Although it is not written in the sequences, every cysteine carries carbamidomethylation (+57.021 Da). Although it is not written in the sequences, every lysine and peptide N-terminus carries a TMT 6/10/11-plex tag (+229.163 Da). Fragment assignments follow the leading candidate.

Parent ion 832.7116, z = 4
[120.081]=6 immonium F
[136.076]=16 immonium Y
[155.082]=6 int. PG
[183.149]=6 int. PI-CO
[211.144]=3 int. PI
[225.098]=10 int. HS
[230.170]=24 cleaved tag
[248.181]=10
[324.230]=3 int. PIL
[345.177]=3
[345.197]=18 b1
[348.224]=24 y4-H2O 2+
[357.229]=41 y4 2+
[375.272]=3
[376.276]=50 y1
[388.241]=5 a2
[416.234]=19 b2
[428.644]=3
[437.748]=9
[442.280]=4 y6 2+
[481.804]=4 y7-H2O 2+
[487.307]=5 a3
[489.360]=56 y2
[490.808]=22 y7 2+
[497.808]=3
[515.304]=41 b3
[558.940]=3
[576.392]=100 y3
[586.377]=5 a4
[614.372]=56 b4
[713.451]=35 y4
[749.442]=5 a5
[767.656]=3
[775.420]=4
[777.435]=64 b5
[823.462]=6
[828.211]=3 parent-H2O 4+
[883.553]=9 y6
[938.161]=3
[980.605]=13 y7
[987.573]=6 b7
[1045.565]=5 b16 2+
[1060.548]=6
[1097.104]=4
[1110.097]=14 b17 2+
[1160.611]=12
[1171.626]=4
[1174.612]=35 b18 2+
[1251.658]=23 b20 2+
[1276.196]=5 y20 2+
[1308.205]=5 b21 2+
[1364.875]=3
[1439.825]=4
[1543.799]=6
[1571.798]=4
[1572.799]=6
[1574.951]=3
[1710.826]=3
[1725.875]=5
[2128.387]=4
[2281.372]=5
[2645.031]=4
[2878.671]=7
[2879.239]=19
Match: DAVVYPILVEFTREVEEEPGIHSLK
Estimated confidence: 99%
Mods: only the fixed ones; Molecular formula: C147[13C]8H245N33[15N]2O45; Monoisotopic mass: 3326.8168 Da; Precursor error: +0.2 ppm; Matched intensity: 83%; Bond coverage: 15 of 24; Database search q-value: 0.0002; Protein match: Hypoxia up-regulated protein 1 (HYOU1, Q9Y4L1); Residues: 439-463; Species: Homo sapiens; Precursor neutral mass: 3326.817 Da

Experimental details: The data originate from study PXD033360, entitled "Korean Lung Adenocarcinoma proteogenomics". The biological source of the sample is Homo sapiens. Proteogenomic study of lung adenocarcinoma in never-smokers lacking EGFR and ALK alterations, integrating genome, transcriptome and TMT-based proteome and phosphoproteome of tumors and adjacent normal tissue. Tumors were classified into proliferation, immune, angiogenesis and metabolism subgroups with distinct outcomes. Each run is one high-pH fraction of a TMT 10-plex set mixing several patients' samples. Recorded for this sample: material: lung tissue; clinical group: never-smoker lung adenocarcinoma without EGFR or ALK alteration; extract: tryptic peptides, high-pH reversed-phase fraction, global proteome; fraction: 17. Protein cleavage by trypsin. Setup: Q Exactive, HCD.